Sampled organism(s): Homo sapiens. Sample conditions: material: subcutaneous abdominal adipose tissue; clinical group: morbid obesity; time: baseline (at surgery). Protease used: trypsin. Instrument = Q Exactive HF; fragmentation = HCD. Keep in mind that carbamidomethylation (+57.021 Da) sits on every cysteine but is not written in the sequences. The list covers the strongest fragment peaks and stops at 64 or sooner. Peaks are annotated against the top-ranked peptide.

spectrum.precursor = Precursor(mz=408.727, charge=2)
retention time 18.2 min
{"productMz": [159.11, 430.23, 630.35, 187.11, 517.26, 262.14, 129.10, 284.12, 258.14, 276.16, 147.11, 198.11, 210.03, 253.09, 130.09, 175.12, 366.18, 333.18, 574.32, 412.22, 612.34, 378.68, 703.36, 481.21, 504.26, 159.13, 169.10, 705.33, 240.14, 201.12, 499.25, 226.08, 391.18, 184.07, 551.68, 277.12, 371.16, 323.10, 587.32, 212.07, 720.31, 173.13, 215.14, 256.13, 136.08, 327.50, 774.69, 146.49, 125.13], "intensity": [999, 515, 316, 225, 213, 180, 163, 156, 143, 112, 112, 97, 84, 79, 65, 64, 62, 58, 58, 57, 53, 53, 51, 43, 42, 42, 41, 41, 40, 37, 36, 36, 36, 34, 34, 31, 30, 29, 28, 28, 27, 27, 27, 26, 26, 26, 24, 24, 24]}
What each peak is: 129.10 -> y1-18; 130.09 -> y1-17; 147.11 -> y1; 159.11 -> a2; 169.10 -> b2-18; 173.13 -> int(VT-28); 187.11 -> b2; 201.12 -> int(VT); 256.13 -> int(TPG); 258.14 -> y2-18; 276.16 -> y2; 284.12 -> int(PGE); 333.18 -> y3; 412.22 -> y4-18; 430.23 -> y4; 612.34 -> y6-18; 630.35 -> y6
Leading candidate: VSVTPGEK
Reliability: very high, 99%
Elemental formula: C35H61N9O13
Intensity explained: 65%
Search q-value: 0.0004
From protein: Tolloid-like protein 1 (TLL1, O43897)
Location: 379-386
Taxon: Homo sapiens